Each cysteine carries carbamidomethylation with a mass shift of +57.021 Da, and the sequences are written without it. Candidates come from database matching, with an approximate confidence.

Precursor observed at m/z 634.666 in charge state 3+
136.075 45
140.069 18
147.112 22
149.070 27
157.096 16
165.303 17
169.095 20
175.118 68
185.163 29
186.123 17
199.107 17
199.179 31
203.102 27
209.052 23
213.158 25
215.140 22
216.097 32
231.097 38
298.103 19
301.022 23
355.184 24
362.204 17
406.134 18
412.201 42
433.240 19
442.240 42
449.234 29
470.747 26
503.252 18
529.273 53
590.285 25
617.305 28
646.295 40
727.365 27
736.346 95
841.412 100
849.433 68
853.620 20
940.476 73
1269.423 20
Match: RVADSPTNVLITGESGTGK
Confidence: high
Molecular formula: C79H136N24O30
Monoisotopic mass: 1900.9854 Da
Intensity explained: 58%
Cleavages seen: 10 of 18
Protein: Transcriptional regulatory protein ZraR (zraR, A0A0K2GHG5)
Position in protein: 164-182
Taxon: Nitrospira moscoviensis
Neutral mass: 1900.976 Da
Residues whose order the peaks leave open: R1-D4, P6-T7, T12-E14, G16-G18
Ion assignments: 147.112 = y1, 362.204 = y4, 449.234 = y5, 736.346 = y8, 849.433 = y9, 442.240 = b4, 529.273 = b5, 727.365 = b7, 841.412 = b8, 940.476 = b9, 470.747 = b9++, 186.123 = y2-H2O, 355.184 = b7-H2O++, 412.201 = b8-H2O++, 185.163 = int(VL-CO), 199.107 = int(PT), 213.158 = int(VL), 215.140 = int(IT), 216.097 = int(TN)

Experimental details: Species: Nitrospira moscoviensis. Sample details: run type: fraction series; strain: M-1; genome: NZ_CP011801.1; material: cells; medium: NOB mineral salts medium with nitrite; setting: membrane bioreactor, steady state; extract: soluble protein fraction, high pH reversed-phase fractionated; fraction: high pH fraction 3. Proteins were cut into peptides with trypsin. Acquisition was done on Q Exactive.